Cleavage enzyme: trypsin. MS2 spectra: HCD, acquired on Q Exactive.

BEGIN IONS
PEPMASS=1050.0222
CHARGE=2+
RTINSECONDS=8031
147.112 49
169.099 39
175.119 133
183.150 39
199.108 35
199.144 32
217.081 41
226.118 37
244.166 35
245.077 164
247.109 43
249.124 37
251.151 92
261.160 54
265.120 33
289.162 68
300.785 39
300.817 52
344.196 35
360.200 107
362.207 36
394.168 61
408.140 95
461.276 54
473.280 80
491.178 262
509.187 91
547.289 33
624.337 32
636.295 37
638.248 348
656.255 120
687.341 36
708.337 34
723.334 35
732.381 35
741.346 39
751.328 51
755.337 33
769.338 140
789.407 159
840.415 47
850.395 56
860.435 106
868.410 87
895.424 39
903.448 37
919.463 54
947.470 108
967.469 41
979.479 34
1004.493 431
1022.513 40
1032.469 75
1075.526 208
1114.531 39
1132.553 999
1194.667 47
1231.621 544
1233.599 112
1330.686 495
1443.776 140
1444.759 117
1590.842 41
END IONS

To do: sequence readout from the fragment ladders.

Converting the precursor at m/z 1050.0222 (2+) to neutral mass gives 2098.030 Da.

The y series goes from the C-terminus, and its starting value is water plus a proton (19.018):
y1 175.119: +156.101 = R
y2 289.162: +114.043 = N
y3 360.200: +71.038 = A
y4 473.280: +113.080 = L/I
y6 732.381: +259.101 = a gap that fits C(+57.02) + V, or M + Q (order open)
y7 789.407: +57.026 = G
y8 860.435: +71.028 = A
y9 947.470: +87.035 = S
y10 1004.493: +57.023 = G
y11 1075.526: +71.033 = A
y12 1132.553: +57.027 = G
y13 1231.621: +99.068 = V
y14 1330.686: +99.065 = V
y15 1443.776: +113.090 = L/I
y16 1590.842: +147.066 = F
From the final y ion to the whole peptide (MH+): 508.20 = unidentified residues

b ions in order from the N-terminus, measured from a proton (1.007):
b2 245.077: +244.070 = a gap that fits D + E, or M(+15.99) + P (order open)
b3 408.140: +163.063 = Y
b4 509.187: +101.047 = T
b5 656.255: +147.068 = F
b6 769.338: +113.083 = L/I
b7 868.410: +99.072 = V
b8 967.469: +99.059 = V

Combined: [gap 244.070]YTFLVVGAGSAG[gap 259.101]LANR. These steps give only the mass of each gap. Any L could be I.

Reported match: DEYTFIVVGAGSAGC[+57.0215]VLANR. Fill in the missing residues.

- DE: calculated 244.070, observed 244.070
- C[+57.0215]V: calculated 259.099, observed 259.101
Peptide mass: 2098.015 Da (calculated).

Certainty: 0.90
Fragment assignments: 175.119 is y1; 199.144 is VV internal; 217.081 is a2; 245.077 is b2; 247.109 is YT-H2O internal; 249.124 is TF internal; 261.160 is FI internal; 265.120 is YT internal; 289.162 is y2; 344.196 is TFI-H2O internal; 360.200 is y3; 362.207 is TFI internal; 408.140 is b3; 461.276 is TFIV internal; 473.280 is y4; 491.178 is b4-H2O; 509.187 is b4; 638.248 is b5-H2O; 656.255 is b5; 732.381 is y6; 741.346 is a6; 751.328 is b6-H2O; 769.338 is b6; 789.407 is y7; 840.415 is a7; 850.395 is b7-H2O; 860.435 is y8; 868.410 is b7; 919.463 is y18-NH3^2; 947.470 is y9; 967.469 is b8; 1004.493 is y10; 1075.526 is y11; 1114.531 is y12-H2O; 1132.553 is y12; 1231.621 is y13; 1330.686 is y14; 1443.776 is y15; 1590.842 is y16